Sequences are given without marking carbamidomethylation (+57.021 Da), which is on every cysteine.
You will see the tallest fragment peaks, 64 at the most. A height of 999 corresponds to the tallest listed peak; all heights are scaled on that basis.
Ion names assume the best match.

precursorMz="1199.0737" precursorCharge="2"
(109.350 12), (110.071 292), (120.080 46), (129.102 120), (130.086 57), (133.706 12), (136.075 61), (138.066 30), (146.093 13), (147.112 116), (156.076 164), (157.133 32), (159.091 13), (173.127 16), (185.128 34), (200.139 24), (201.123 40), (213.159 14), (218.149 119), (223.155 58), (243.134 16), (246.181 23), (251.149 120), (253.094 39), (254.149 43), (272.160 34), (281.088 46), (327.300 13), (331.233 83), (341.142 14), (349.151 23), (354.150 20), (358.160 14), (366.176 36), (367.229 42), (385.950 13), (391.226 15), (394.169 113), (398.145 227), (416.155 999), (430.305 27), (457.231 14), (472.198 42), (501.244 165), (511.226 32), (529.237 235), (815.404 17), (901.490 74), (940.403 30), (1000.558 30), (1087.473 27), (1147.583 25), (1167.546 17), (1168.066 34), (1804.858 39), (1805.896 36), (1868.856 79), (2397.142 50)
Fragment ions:
* 110.071 = imm H
* 120.080 = imm F
* 129.102 = y1-H2O
* 130.086 = y1-NH3
* 136.075 = imm Y
* 147.112 = y1
* 157.133 = LA-CO internal
* 185.128 = LA internal
* 200.139 = y2-H2O
* 201.123 = y2-NH3
* 213.159 = VL internal
* 218.149 = y2
* 223.155 = HL-CO internal
* 243.134 = IE internal
* 251.149 = HL internal
* 253.094 = DH internal
* 331.233 = y3
* 341.142 = PEN internal
* 358.160 = IED internal
* 366.176 = DHL internal
* 398.145 = b3-H2O
* 416.155 = b3
* 430.305 = y4
* 501.244 = a4
* 511.226 = b4-H2O
* 529.237 = b4
* 901.490 = y9
* 940.403 = b8
* 1000.558 = y10
* 1087.473 = b9
* 1147.583 = y11
* 2397.142 = prec
Shortlist:
1. YDHLPENAFYM[Oxidation]VGGIEDVLAK | 99%
PTMs: oxidation on M11; Molecular formula: C109H161N25O34S; Precursor error: -1.3 ppm; Explained intensity: 78%; Bonds covered: 11 of 20

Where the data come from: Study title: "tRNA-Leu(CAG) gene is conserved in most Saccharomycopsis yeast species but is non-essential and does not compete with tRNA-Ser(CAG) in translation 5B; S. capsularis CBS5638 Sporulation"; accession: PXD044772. Organism: Saccharomycopsis capsularis. Proteins were digested with trypsin. Recorded on Q Exactive. Where isotope peaks gave a fragment's charge, it was converted to its singly charged m/z.